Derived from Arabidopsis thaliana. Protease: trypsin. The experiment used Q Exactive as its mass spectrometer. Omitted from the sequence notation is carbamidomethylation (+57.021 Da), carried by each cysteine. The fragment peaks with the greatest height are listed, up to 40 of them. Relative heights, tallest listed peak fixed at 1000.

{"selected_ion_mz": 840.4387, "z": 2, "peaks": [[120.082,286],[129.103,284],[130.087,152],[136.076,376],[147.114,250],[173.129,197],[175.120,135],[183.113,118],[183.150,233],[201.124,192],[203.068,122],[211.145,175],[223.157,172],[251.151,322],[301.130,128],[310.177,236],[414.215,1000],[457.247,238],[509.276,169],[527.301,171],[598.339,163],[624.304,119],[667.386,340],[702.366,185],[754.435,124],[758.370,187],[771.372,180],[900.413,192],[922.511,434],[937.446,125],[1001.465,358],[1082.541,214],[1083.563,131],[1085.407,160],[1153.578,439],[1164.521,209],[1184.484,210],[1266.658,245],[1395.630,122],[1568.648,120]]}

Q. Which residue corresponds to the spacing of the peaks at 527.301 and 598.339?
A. The separation is 71.038, consistent with alanine (A) at residue mass 71.037.

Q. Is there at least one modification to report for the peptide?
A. Nope.

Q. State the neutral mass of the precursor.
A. 1678.863 Da, the result of (m/z minus 1.00728) times 2.

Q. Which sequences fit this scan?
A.
1. IYHLACPASPIFYK (prob. 0.99)

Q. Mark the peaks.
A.
imm F 120.08
y1-H2O 129.10
y1-NH3 130.09
imm Y 136.08
y1 147.11
int PI-CO 183.15
int PI 211.15
int HL-CO 223.16
int HL 251.15
int YH 301.13
y2 310.18
b3 414.22
y3 457.25
b4 527.30
b5 598.34
y5 667.39
y12^2 702.37
b6 758.37
y8 922.51
y9 1082.54
y10 1153.58
y11 1266.66

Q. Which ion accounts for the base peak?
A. It is b3 at m/z 414.215: the first 3 residues (IYH), charge 1+.

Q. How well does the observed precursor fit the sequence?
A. With a calculated m/z of 840.4343, the error comes to +5.2 ppm.